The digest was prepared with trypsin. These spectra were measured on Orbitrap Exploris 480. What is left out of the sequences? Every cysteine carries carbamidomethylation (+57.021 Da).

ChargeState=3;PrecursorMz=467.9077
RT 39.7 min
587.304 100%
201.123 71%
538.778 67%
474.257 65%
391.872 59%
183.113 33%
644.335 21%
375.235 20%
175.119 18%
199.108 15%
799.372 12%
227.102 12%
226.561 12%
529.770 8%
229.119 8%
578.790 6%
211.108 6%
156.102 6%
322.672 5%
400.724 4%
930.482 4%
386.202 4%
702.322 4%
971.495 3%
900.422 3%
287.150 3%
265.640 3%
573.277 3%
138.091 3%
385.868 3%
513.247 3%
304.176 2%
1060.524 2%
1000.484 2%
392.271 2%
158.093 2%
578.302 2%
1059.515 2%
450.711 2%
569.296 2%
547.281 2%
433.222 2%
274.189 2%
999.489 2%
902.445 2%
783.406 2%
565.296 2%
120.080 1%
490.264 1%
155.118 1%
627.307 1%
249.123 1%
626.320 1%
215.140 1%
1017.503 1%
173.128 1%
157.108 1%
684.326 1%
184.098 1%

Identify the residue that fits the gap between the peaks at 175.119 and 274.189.
The residue matching the gap of 99.070 is valine (V), residue mass 99.068.

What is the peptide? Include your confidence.
EVPEFRPGDTVR (almost certain, 99%)

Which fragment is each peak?
F immonium: 120.080
y1-H2O: 157.108
y1-NH3: 158.093
y1: 175.119
int PE-CO: 199.108
a2: 201.123
b2-H2O: 211.108
int PE: 227.102
b2: 229.119
y2: 274.189
int FR: 304.176
y6++: 322.672
y3: 375.235
y10+++: 391.872
y7++: 400.724
int EFR: 433.222
y8++: 474.257
y4: 490.264
y9-H2O++: 529.770
y9++: 538.778
y5: 547.281
y10-H2O++: 578.302
y10-NH3++: 578.790
y10++: 587.304
y6-H2O: 626.320
y6-NH3: 627.307
y6: 644.335
y7-NH3: 783.406
y8-NH3: 930.482
y9-NH3: 1059.515
y9-NH3 13C: 1060.524